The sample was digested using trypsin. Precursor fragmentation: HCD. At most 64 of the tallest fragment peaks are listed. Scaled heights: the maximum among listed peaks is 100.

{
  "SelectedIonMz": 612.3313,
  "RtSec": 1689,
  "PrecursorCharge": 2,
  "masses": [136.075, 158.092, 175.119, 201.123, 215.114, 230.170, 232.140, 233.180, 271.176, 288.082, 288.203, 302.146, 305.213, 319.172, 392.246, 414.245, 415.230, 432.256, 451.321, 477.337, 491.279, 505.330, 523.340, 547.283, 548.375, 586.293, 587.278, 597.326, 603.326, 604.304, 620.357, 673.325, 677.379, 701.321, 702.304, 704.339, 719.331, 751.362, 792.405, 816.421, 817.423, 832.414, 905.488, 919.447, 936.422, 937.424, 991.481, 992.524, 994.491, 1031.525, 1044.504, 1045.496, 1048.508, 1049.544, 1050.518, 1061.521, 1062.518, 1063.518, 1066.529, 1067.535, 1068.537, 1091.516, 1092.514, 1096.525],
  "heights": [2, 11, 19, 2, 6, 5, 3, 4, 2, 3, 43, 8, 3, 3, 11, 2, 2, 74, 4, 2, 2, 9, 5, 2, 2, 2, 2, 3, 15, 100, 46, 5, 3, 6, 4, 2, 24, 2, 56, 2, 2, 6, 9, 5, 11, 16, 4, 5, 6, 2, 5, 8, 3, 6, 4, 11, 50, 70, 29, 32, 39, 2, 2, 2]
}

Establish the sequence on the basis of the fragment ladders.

The neutral mass is 1222.648 Da for the 2+ precursor at m/z 612.3313.

y series from the C-terminal end, starting value H2O + H+ (19.018):
y1 175.119: +156.101 = R
y2 232.140: +57.021 = G
y3 319.172: +87.032 = S
y4 432.256: +113.084 = L/I
y5 547.283: +115.027 = D
y6 604.304: +57.021 = G
y7 719.331: +115.027 = D
y8 832.414: +113.083 = L/I
Gap from the last y ion to MH+: 391.24 = S with the terminal +304.21

b series, N-terminal residue first, counted from a proton (1.007):
b1 392.246: +391.239 = S with the terminal +304.21
b2 505.330: +113.084 = L/I
b3 620.357: +115.027 = D
b4 677.379: +57.022 = G
b5 792.405: +115.026 = D
b6 905.488: +113.083 = L/I
b7 992.524: +87.036 = S
b8 1049.544: +57.020 = G
Beyond the last b ion, up to the whole peptide (MH+, less water): 156.10 = R

The spectrum is assigned to [+304.2071]-SLDGDLSGR, calculated mass 1222.648 Da. The steps do not tell L from I, so the letters chosen there are not shown by the ladders.

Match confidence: high, 99%
Assigned peaks: y1-NH3 = 158.092 | y1 = 175.119 | LS internal = 201.123 | y2-NH3 = 215.114 | y2 = 232.140 | DGD internal = 288.082 | y3-NH3 = 302.146 | whole tag = 305.213 | y3 = 319.172 | b1 = 392.246 | y4-H2O = 414.245 | y4-NH3 = 415.230 | y4 = 432.256 | a2 = 477.337 | b2 = 505.330 | y5 = 547.283 | y6-H2O = 586.293 | y6-NH3 = 587.278 | precursor-H2O++ = 603.326 | y6 = 604.304 | b3 = 620.357 | b4 = 677.379 | y7-H2O = 701.321 | y7-NH3 = 702.304 | y7 = 719.331 | b5 = 792.405 | y8 = 832.414 | b6 = 905.488 | b7 = 992.524 | b8-H2O = 1031.525 | b8 = 1049.544